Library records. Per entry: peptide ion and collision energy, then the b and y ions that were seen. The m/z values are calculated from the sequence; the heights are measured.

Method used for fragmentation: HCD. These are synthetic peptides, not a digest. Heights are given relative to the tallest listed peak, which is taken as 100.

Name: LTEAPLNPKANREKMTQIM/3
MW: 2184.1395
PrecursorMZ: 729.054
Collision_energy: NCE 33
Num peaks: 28
150.0583 17 y(1)
215.1390 60 b(2)
263.1424 11 y(2)
344.1816 19 b(3)
391.2010 4 y(3)
415.2187 12 b(4)
492.2487 3 y(4)
575.7890 2 y(9)²⁺
611.3076 6 y(10)²⁺
623.2891 3 y(5)
675.3550 6 y(11)²⁺
723.8814 23 y(12)²⁺
751.3841 9 y(6)
780.9029 24 y(13)²⁺
837.4449 10 y(14)²⁺
847.4564 12 b(15)²⁺
880.4267 3 y(7)
885.9713 100 y(15)²⁺
921.4899 38 y(16)²⁺
962.0095 12 b(17)²⁺
986.0112 38 y(17)²⁺
1036.5278 23 y(8)
1036.5350 23 y(18)²⁺
1150.5707 6 y(9)
1221.6078 8 y(10)
1349.7028 4 y(11)
1446.7556 24 y(12)
1560.7985 3 y(13)

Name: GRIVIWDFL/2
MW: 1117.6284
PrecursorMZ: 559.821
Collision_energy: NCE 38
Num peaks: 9
132.1019 14 y(1)
214.1299 4 b(2)
279.1703 14 y(2)
327.2139 4 b(3)
426.2823 16 b(4)
539.3664 26 b(5)
725.4457 8 b(6)
840.4727 100 b(7)
987.5411 4 b(8)

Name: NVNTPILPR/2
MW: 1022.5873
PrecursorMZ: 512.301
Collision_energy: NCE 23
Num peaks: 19
175.1190 1 y(1)
214.1186 66 b(2)
272.1717 17 y(2)
298.2000 6 y(5)²⁺
328.1616 11 b(3)
348.7238 1 y(6)²⁺
385.2558 5 y(3)
405.7452 3 y(7)²⁺
429.2092 33 b(4)
455.2794 4 y(8)²⁺
498.3398 2 y(4)
526.2620 1 b(5)
595.3926 79 y(5)
639.3461 1 b(6)
696.4403 24 y(6)
752.4301 3 b(7)
810.4832 100 y(7)
849.4828 1 b(8)
909.5516 1 y(8)

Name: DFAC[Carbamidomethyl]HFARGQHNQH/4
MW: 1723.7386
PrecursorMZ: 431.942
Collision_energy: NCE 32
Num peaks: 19
156.0768 100 y(1)
263.1026 9 b(2)
268.1222 3 y(4)²⁺
284.1353 2 y(2)
365.5128 5 y(9)³⁺
398.1783 9 y(3)
411.1991 36 y(10)³⁺
438.7128 3 y(7)²⁺
464.5427 31 y(11)³⁺
474.2314 13 y(8)²⁺
488.2217 47 y(12)³⁺
535.2372 4 y(4)
547.7656 41 y(9)²⁺
616.2950 38 y(10)²⁺
663.2958 3 y(5)
696.3104 4 y(11)²⁺
720.3172 2 y(6)
947.4554 3 y(8)
1094.5238 1 y(9)

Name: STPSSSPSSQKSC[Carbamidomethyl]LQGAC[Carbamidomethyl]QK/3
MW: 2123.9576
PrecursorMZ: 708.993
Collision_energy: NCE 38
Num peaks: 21
147.1128 20 y(1)
189.0870 35 b(2)
275.1714 17 y(2)
435.2020 57 y(3)
506.2391 15 y(4)
563.2606 81 y(5)
590.2841 7 y(10)²⁺
691.3192 31 y(6)
697.8294 16 y(12)²⁺
741.3454 17 y(13)²⁺
789.8718 100 y(14)²⁺
804.4033 24 y(7)
833.3878 24 y(15)²⁺
876.9038 32 y(16)²⁺
920.4198 39 y(17)²⁺
964.4339 28 y(8)
968.9462 19 y(18)²⁺
1051.4659 81 y(9)
1179.5609 31 y(10)
1394.6515 10 y(12)
1481.6835 10 y(13)

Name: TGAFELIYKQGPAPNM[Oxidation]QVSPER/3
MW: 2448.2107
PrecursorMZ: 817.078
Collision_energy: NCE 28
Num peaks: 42
159.0764 29 b(2)
175.1190 8 y(1)
230.1135 47 b(3)
377.1819 17 b(4)
401.2143 20 y(3)
431.7080 2 y(7)²⁺
488.2463 33 y(4)
488.7295 3 y(8)²⁺
506.2245 23 b(5)
537.2559 100 y(9)²⁺
572.7744 2 y(10)²⁺
587.3148 11 y(5)
619.3086 30 b(6)
621.3008 17 y(11)²⁺
649.8115 14 y(12)²⁺
653.3455 2 b(12)²⁺
688.8641 1 b(13)²⁺
713.8408 9 y(13)²⁺
715.3734 15 y(6)
732.3926 18 b(7)
777.8883 36 y(14)²⁺
794.4119 2 b(15)²⁺
859.4200 71 y(15)²⁺
862.4088 8 y(7)
895.4560 7 b(8)
915.9620 52 y(16)²⁺
931.9589 2 b(17)²⁺
972.5040 44 y(17)²⁺
976.4517 7 y(8)
1023.5510 3 b(9)
1037.0253 25 y(18)²⁺
1073.5044 34 y(9)
1110.5596 8 y(19)²⁺
1144.5415 2 y(10)
1146.0781 3 y(20)²⁺
1151.6095 6 b(10)
1174.5889 2 y(21)²⁺
1208.6310 6 b(11)
1241.5942 8 y(11)
1298.6157 12 y(12)
1376.7208 9 b(13)
1426.6743 4 y(13)

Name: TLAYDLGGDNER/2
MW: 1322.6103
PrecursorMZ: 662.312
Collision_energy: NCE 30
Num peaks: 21
175.1190 7 y(1)
215.1390 100 b(2)
286.1761 55 b(3)
304.1616 2 y(2)
380.6828 2 y(7)²⁺
418.2045 12 y(3)
449.2395 3 b(4)
519.7280 2 y(9)²⁺
533.2314 3 y(4)
555.2465 2 y(10)²⁺
564.2664 7 b(5)
590.2529 16 y(5)
611.7886 1 y(11)²⁺
647.2744 70 y(6)
677.3505 2 b(6)
734.3719 1 b(7)
760.3584 37 y(7)
875.3854 46 y(8)
1038.4487 37 y(9)
1109.4858 54 y(10)
1222.5698 1 y(11)

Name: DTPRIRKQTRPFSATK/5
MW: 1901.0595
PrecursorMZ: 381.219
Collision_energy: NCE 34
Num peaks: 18
147.1128 100 y(1)
160.1024 2 y(3)²⁺
203.6185 2 y(4)²⁺
217.0819 21 b(2)
248.1605 56 y(2)
319.1976 28 y(3)
325.6790 5 y(6)²⁺
366.2122 7 b(9)³⁺
370.2141 4 b(6)²⁺
406.2296 21 y(4)
418.2459 58 b(10)³⁺
440.5896 6 y(11)³⁺
450.5969 14 b(11)³⁺
454.2534 9 y(8)²⁺
478.2843 9 y(12)³⁺
528.6304 6 b(13)³⁺
552.3094 3 b(14)³⁺
650.3508 4 y(6)

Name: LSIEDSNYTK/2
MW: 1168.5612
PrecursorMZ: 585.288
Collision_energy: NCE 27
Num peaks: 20
147.1128 4 y(1)
201.1234 46 b(2)
248.1605 7 y(2)
314.2074 3 b(3)
411.2238 4 y(3)
428.6878 1 y(7)²⁺
443.2500 4 b(4)
485.2298 35 y(8)²⁺
525.2667 4 y(4)
528.7458 4 y(9)²⁺
558.2770 2 b(5)
612.2988 17 y(5)
645.3090 1 b(6)
727.3257 56 y(6)
759.3519 1 b(7)
856.3683 100 y(7)
922.4153 1 b(8)
969.4524 64 y(8)
1023.4630 1 b(9)
1056.4844 55 y(9)

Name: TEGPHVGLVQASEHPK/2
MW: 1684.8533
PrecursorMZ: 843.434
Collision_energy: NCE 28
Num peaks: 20
147.1128 6 y(1)
244.1656 69 y(2)
381.2245 23 y(3)
522.2307 29 b(5)
597.2991 9 y(5)
621.2991 85 b(6)
651.3517 7 y(12)²⁺
668.3362 8 y(6)
678.3206 12 b(7)
699.8781 28 y(13)²⁺
721.8548 51 b(14)²⁺
728.3888 90 y(14)²⁺
791.4046 19 b(8)
796.3948 11 y(7)
890.4730 18 b(9)
895.4632 19 y(8)
1065.5687 100 y(10)
1164.6372 18 y(11)
1305.6433 24 b(13)
1442.7023 21 b(14)

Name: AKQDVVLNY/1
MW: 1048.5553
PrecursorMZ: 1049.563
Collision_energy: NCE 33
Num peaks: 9
200.1394 30 b(2)
296.1241 6 y(2)
328.1979 29 b(3)
409.2082 7 y(3)
443.2249 57 b(4)
542.2933 100 b(5)
641.3617 87 b(6)
754.4457 57 b(7)
868.4887 21 b(8)

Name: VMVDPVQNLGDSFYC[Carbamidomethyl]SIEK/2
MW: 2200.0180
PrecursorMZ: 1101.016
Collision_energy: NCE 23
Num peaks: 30
147.1128 4 y(1)
231.1162 12 b(2)
276.1554 6 y(2)
330.1846 4 b(3)
389.2395 3 y(3)
445.2115 18 b(4)
476.2715 8 y(4)
542.2643 4 b(5)
636.3021 11 y(5)
641.3327 16 b(6)
769.3913 17 b(7)
780.8536 1 y(13)²⁺
799.3655 9 y(6)
878.9142 100 y(15)²⁺
883.4342 7 b(8)
936.4276 46 y(16)²⁺
946.4339 5 y(7)
985.9619 26 y(17)²⁺
996.5182 22 b(9)
1033.4659 13 y(8)
1051.4821 6 y(18)²⁺
1053.5398 5 b(10)
1148.4928 7 y(9)
1168.5667 8 b(11)
1205.5143 37 y(10)
1318.5984 11 y(11)
1402.6671 3 b(13)
1432.6414 18 y(12)
1560.6998 10 y(13)
1756.8210 6 y(15)

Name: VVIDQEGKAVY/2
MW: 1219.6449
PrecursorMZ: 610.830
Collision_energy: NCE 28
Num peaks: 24
182.0812 68 y(1)
199.1441 100 b(2)
281.1496 14 y(2)
312.2282 9 b(3)
397.7058 5 y(7)²⁺
427.2551 6 b(4)
435.2400 10 b(8)²⁺
455.2193 2 y(8)²⁺
470.7585 21 b(9)²⁺
480.2816 4 y(4)
511.7613 12 y(9)²⁺
520.2928 2 b(10)²⁺
537.3031 18 y(5)
555.3137 5 b(5)
666.3457 15 y(6)
684.3563 7 b(6)
741.3777 4 b(7)
794.4043 14 y(7)
869.4727 11 b(8)
909.4312 59 y(8)
940.5098 73 b(9)
1022.5153 78 y(9)
1039.5782 29 b(10)
1121.5837 7 y(10)

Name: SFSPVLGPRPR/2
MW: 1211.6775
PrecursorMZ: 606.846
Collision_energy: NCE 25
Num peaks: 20
175.1190 7 y(1)
235.1077 26 b(2)
272.1717 20 y(2)
291.6772 5 y(5)²⁺
322.1397 18 b(3)
348.2192 22 y(6)²⁺
446.2798 100 y(8)²⁺
489.7958 78 y(9)²⁺
518.2609 9 b(5)
525.3256 8 y(4)
563.3300 6 y(10)²⁺
582.3470 32 y(5)
631.3450 10 b(6)
688.3665 3 b(7)
695.4311 9 y(6)
794.4995 3 y(7)
891.5523 17 y(8)
941.5203 15 b(9)
978.5844 7 y(9)
1038.5731 5 b(10)